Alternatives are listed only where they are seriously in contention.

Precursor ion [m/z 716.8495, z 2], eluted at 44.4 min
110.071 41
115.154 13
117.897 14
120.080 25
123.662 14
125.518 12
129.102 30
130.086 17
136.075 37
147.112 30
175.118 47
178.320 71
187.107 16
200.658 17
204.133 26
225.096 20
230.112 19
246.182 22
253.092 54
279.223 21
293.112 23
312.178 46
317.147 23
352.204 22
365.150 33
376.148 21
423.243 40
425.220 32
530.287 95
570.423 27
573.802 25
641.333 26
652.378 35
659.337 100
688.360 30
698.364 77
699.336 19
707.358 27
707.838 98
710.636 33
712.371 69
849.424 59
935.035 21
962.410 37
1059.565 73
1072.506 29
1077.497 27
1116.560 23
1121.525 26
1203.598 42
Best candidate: DGNSPLHASLEHR (near certain, 99%)
Elemental formula: C59H93N21O21
Share of listed intensity explained: 41%
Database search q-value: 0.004
Measured neutral mass: 1431.684 Da
Cleavage: one end was not made by the enzyme
Residues the ladder does not order: G2-N3, P5-L6, S9-E11
Fragment assignments: immonium H at 110.071; y1 at 175.118; y2 at 312.178; y7++ at 425.220; y9++ at 530.287; y10++ at 573.802; y5 at 641.333; y12++ at 659.337; p-H2O++ at 707.838; y6 at 712.371; y7 at 849.424; y9 at 1059.565; b11 at 1121.525

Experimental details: Organisms in this study: Yarrowia lipolytica and Rhodotorula toruloides. Sample conditions: strain: IFO0880; material: cells; method: label-free data-dependent acquisition, Orbitrap Fusion Lumos. The peptides result from digestion with trypsin. Precursor fragmentation: HCD.